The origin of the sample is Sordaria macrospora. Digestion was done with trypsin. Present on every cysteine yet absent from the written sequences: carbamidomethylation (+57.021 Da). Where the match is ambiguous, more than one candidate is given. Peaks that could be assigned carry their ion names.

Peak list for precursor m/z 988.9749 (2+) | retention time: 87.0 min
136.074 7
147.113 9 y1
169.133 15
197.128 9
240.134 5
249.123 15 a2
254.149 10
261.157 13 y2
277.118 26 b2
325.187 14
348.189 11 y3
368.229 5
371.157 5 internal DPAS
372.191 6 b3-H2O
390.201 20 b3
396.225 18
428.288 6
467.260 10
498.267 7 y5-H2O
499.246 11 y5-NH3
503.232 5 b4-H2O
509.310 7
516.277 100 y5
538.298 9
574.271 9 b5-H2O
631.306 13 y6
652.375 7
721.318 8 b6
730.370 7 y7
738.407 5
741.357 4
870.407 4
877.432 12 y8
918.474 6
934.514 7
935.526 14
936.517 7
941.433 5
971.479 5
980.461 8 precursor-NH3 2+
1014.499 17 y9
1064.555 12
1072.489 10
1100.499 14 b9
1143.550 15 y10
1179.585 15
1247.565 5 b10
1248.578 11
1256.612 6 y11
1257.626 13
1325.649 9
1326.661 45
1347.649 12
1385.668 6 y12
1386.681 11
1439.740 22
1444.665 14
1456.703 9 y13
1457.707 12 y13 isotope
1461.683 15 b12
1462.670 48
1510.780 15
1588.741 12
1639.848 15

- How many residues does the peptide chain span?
  A total of 17 residues.

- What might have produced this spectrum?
  EFLMAEIEHFVDPASNK
Chance of being right: 99%

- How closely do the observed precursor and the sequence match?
  m/z (calc) = 988.9748; error = +0.1 ppm.